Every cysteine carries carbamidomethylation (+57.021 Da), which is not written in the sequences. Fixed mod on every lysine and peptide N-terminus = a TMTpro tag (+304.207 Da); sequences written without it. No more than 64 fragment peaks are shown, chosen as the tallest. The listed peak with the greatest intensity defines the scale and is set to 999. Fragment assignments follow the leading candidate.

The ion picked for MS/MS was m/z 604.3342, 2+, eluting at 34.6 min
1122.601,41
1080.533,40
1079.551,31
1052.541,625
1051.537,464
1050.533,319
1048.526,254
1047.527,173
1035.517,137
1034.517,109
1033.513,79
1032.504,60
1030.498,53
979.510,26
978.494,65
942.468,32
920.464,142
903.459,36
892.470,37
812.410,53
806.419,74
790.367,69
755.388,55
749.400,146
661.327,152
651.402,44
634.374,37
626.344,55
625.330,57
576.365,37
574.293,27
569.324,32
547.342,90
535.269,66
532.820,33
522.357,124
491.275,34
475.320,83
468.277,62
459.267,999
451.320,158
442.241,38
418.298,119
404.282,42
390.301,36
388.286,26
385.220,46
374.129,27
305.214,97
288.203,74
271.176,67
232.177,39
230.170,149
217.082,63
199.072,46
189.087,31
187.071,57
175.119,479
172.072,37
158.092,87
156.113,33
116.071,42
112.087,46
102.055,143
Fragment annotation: 459.267 y4, 175.119 y1, 661.327 y6, 749.400 b4, 102.055 E immonium, 920.464 b6, 418.298 b1, 305.214 tag ion, 547.342 b2, 158.092 y1-17, 806.419 b5, 288.203 y2, 790.367 y7, 271.176 y2-17, 385.220 y3-17, 112.087 R-17 immonium, 442.241 y4-17, 892.470 a6, 634.374 b3, 390.301 a1, 574.293 y5, 374.129 int(SDGN)
Putative peptide: LESDGNIR
Assignment confidence: more likely than not, 65%
Runners-up: LESDGNLR (less likely, 35%)
The I/L forms fit the peaks equally well.
Observed mass: 1206.654 Da
Probably mixed in: YTGEGESEEAK [z=3] - 451.320 y1, 522.357 y2, 569.324 b2, 626.344 b3, 651.402 y3, 755.388 b4, 812.410 b5

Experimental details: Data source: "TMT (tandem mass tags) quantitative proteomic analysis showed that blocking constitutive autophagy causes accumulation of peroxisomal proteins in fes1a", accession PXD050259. Derived from Arabidopsis thaliana. Recorded for this sample: material: seedlings; medium: MS solid medium. Digested with trypsin. Mass spectrometer: Q Exactive HF. Fragmentation method: HCD.